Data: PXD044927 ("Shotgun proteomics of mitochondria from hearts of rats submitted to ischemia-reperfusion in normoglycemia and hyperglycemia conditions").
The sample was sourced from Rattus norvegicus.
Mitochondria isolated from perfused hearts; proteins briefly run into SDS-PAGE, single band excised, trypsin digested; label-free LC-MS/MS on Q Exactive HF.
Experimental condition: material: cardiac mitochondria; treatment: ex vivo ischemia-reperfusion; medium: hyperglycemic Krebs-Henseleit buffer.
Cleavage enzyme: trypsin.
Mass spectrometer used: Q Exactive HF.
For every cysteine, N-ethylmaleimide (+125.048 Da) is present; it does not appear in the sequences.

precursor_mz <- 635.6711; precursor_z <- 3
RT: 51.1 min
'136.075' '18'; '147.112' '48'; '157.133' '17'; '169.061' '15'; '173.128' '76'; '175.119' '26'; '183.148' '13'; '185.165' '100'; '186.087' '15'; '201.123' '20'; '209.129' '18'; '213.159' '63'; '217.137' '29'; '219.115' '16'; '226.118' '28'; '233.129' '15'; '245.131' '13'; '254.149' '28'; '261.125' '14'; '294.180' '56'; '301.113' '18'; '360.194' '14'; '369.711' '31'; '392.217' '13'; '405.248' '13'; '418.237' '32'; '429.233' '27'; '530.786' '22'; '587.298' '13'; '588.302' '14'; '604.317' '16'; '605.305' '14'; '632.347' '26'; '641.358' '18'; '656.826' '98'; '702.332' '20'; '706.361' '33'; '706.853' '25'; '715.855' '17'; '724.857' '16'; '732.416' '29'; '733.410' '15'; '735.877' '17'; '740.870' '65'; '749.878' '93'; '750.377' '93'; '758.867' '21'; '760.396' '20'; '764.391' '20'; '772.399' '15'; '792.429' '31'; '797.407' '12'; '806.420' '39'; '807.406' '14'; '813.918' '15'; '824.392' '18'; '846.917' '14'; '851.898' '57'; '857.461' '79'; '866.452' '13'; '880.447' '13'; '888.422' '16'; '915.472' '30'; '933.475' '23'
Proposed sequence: RIERELAEAEDVSIFK
Confidence: fairly confident
Mods: none
Elemental formula: C83H137N23O28
Monoisotopic mass: 1904.0003 Da
Precursor error: -4.7 ppm
Explained intensity: 29%
Bonds covered: 5 of 15
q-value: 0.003
Precursor neutral mass: 1903.991 Da
Order taken from the database: R1-D11
Peak labels:
147.112  y1
294.180  y2
656.826  b11²⁺
706.361  b12²⁺
749.878  b13²⁺
806.420  b14²⁺
740.870  b13-H2O²⁺
797.407  b14-H2O²⁺
750.377  b13²⁺ 13C